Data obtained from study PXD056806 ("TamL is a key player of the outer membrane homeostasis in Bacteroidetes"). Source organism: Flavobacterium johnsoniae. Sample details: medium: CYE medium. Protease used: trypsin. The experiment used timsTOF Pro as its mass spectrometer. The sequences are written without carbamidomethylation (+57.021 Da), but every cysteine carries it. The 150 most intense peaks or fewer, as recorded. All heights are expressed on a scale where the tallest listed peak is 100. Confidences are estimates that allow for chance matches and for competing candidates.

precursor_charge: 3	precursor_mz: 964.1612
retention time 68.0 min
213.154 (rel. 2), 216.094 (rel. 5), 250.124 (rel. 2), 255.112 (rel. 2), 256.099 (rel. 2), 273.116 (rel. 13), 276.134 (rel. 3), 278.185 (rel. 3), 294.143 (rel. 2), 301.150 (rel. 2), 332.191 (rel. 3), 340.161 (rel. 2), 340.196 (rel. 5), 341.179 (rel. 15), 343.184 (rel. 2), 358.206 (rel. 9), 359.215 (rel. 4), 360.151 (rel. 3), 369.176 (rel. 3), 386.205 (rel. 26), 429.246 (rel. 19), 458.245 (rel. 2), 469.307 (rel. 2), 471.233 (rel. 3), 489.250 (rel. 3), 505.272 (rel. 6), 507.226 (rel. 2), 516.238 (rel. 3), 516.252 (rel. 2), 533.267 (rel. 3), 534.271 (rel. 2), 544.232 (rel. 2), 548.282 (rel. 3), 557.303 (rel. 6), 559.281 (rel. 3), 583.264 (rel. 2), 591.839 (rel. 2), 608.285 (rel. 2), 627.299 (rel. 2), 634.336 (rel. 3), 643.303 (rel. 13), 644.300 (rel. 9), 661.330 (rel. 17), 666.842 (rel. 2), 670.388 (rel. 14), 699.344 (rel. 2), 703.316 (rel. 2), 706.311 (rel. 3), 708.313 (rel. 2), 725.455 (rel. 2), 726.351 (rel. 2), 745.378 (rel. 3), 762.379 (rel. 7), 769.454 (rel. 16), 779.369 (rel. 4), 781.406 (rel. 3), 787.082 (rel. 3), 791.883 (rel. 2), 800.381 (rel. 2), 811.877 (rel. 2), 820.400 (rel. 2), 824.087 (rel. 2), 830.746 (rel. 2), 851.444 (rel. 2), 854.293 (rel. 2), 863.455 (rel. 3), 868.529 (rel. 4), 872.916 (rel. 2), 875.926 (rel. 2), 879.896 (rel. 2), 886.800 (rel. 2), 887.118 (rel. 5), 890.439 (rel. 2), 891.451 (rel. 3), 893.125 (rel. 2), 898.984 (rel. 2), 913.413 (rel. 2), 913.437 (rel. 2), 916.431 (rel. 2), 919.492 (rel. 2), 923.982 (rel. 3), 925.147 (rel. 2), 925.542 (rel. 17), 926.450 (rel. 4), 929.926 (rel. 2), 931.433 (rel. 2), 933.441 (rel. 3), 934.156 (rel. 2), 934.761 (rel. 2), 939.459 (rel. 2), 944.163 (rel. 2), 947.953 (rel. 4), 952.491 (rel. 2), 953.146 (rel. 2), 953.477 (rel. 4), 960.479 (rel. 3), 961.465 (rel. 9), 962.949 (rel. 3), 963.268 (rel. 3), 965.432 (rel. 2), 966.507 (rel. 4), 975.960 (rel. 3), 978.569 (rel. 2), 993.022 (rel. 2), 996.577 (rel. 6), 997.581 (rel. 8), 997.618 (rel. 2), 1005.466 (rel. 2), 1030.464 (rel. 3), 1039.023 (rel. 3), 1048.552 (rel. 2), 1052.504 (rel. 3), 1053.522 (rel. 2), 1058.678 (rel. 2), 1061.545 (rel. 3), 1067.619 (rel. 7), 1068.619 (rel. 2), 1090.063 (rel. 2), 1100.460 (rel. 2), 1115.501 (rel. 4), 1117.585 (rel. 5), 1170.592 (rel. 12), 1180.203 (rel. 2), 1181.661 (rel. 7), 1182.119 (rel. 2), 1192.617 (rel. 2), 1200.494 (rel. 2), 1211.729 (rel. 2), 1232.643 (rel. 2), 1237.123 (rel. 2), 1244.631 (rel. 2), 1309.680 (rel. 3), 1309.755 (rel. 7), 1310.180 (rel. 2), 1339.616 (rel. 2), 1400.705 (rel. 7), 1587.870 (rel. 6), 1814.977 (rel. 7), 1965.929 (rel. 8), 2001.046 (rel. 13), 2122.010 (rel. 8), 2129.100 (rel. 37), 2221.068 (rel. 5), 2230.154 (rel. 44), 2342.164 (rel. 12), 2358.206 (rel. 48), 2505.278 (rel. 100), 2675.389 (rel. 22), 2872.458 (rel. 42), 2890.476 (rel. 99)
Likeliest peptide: TNGIFQTQADIDNYKNAAGVVIQPNAK - 99%
Modifications: none
Formula: C126H200N36O42
Theoretical neutral mass: 2889.4621 Da
Mass error: -0.1 ppm
Matched intensity: 65%
Cleavages seen: 21 of 26
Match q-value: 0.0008
Neutral mass: 2889.462 Da
Explained peaks:
mz,ion
216.094,b2
255.112,b3-H2O
273.116,b3
276.134,FQ internal
301.150,TQA internal
332.191,y3
340.161,QPN internal
358.206,a4
369.176,b4-NH3
386.205,b4
429.246,y4
516.252,b5-NH3
533.267,b5
534.271,b5 iso1
557.303,y5
661.330,b6
670.388,y6
762.379,b7
769.454,y7
851.444,y16^2+
868.529,y8
890.439,b8
898.984,y17-H2O^2+
925.542,y9
947.953,b17^2+
961.465,b9
996.577,y10
1052.504,b20-H2O^2+
1067.619,y11
1068.619,y11 iso1
1170.592,y22-H2O^2+
1181.661,y12
1244.631,y23-NH3^2+
1309.680,y24^2+
1309.755,y13
1310.180,y24^2+ iso1
1814.977,y17
1965.929,b18
2001.046,y19
2122.010,b20
2129.100,y20
2221.068,b21
2230.154,y21
2358.206,y22
2505.278,y23
2675.389,y25
2890.476,precursor